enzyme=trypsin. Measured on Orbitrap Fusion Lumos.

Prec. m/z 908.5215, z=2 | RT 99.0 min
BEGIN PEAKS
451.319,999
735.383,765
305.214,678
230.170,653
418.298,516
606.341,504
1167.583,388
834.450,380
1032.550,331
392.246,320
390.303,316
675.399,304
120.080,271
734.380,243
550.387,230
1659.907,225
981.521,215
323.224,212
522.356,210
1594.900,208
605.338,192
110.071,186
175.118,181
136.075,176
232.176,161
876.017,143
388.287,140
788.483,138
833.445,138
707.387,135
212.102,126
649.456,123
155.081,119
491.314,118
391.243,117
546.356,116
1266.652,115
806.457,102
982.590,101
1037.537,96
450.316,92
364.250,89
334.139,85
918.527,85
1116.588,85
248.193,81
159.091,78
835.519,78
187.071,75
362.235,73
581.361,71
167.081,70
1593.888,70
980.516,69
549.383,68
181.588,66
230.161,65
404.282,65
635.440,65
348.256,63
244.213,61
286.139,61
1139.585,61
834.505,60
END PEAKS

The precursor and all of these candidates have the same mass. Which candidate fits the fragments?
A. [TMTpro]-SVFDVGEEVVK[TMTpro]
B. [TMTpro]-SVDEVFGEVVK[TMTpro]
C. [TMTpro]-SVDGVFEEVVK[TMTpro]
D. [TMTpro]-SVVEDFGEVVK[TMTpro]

B, that is, [TMTpro]-SVDEVFGEVVK[TMTpro]. Compare the matched b and y ions: 7 for A, 13 for B, 8 for C and 11 for D.

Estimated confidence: 99%
Peak identities:
ion	m/z
immonium F	120.080
internal GEV	286.139
cleaved tag	305.214
internal FGE	334.139
a1	364.250
b1	392.246
y1	451.319
b2	491.314
y2	550.387
b3	606.341
y3	649.456
a4	707.387
b4	735.383
a5	806.457
b5	834.450
y5	835.519
b6	981.521
y6	982.590
a8	1139.585
b8	1167.583
b9	1266.652